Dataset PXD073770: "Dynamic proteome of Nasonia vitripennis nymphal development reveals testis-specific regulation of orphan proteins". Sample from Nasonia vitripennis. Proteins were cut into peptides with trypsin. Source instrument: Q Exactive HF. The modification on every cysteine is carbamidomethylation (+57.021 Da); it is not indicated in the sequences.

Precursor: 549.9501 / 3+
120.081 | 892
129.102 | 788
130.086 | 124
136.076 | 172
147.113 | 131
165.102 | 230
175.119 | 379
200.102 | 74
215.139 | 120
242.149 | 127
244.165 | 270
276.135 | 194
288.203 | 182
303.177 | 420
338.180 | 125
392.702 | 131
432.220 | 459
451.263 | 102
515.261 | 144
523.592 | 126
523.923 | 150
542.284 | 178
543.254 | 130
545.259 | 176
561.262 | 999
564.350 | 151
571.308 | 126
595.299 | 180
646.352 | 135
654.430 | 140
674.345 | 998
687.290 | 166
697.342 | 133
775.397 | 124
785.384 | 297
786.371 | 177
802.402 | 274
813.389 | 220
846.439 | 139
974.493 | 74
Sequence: FQKLEEAQLEEQR (99%)
Modified residues: none | Calculated monoisotopic mass: 1646.8264 Da | Share of listed intensity explained: 58% | Cleavages seen: 9 of 12 | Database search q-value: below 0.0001 | Neutral mass: 1646.828 Da | Order taken from the database: F1-Q2, K3-E5
Fragment ions:
120.081 | 892 "imm(F)"
129.102 | 788 "n/a"
130.086 | 124 "n/a"
136.076 | 172 "n/a"
147.113 | 131 "n/a"
165.102 | 230 "n/a"
175.119 | 379 "y1"
200.102 | 74 "internal-AQ"
215.139 | 120 "n/a"
242.149 | 127 "internal-QL"
244.165 | 270 "n/a"
276.135 | 194 "b2"
288.203 | 182 "n/a"
303.177 | 420 "y2"
338.180 | 125 "n/a"
392.702 | 131 "y6-H2O++"
432.220 | 459 "y3"
451.263 | 102 "n/a"
515.261 | 144 "n/a"
523.592 | 126 "n/a"
523.923 | 150 "n/a"
542.284 | 178 "n/a"
543.254 | 130 "y4-H2O"
545.259 | 176 "n/a"
561.262 | 999 "y4"
564.350 | 151 "n/a"
571.308 | 126 "n/a"
595.299 | 180 "n/a"
646.352 | 135 "b5"
654.430 | 140 "n/a"
674.345 | 998 "y5"
687.290 | 166 "n/a"
697.342 | 133 "n/a"
775.397 | 124 "b6"
785.384 | 297 "y6-NH3"
786.371 | 177 "n/a"
802.402 | 274 "y6"
813.389 | 220 "n/a"
846.439 | 139 "b7"
974.493 | 74 "b8"